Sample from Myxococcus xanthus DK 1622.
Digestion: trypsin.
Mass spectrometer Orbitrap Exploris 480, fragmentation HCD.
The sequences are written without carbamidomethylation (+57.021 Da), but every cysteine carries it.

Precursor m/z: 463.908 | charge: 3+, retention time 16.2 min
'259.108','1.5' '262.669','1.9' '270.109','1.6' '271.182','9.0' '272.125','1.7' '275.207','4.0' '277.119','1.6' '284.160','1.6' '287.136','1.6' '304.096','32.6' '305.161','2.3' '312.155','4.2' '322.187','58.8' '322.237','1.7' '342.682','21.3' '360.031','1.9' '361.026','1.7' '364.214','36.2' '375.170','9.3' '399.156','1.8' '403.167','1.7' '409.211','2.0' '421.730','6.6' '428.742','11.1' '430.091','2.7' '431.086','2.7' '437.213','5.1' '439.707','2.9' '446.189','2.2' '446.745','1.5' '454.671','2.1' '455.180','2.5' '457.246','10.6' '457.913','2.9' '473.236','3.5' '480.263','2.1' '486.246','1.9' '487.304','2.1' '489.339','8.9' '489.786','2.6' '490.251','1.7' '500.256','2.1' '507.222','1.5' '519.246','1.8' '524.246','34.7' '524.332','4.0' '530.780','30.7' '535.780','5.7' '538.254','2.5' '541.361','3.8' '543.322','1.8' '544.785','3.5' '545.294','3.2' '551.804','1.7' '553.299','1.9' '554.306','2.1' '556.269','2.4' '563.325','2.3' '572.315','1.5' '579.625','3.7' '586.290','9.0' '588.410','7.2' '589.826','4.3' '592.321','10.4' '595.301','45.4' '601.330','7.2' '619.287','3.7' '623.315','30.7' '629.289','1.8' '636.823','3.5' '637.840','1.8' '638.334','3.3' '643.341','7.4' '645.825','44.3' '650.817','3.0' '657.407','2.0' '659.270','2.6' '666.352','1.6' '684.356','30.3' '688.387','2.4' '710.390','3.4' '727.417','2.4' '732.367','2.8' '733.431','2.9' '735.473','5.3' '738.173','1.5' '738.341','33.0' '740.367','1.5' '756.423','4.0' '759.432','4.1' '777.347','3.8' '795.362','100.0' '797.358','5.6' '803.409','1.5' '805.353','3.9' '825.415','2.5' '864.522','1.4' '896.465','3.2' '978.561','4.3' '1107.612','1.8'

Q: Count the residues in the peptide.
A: Its length is 12 residues.

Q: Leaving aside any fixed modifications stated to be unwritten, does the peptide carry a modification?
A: No, nothing to report.

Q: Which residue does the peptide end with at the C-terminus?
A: The residue is arginine (R).

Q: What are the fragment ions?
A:
  541.36 y(4)
  271.18 y(4)(2+)
  727.42 y(6)
  364.21 y(6)(2+)
  421.73 y(7)(2+)
  457.25 y(8)(2+)
  530.78 y(9)(2+)
  595.30 y(10)(2+)
  645.83 y(11)(2+)
  524.33 y(4)-NH3
  262.67 y(4)-NH3(2+)
  710.39 y(6)-NH3
  825.42 y(7)-NH3
  896.47 y(8)-NH3
  636.82 y(11)-H2O(2+)
  312.16 b(3)-H2O

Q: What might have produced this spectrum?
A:
  VTEFADGEPLRR 99%
Likely also present: MGDVSDFR, charge 2, m/z 463.71; its peaks: b(3) 304.10, y(2) 322.19, b(4) 403.17, y(3) 437.21, y(4) 524.25, y(5) 623.32, y(6) 738.34, y(7) 795.36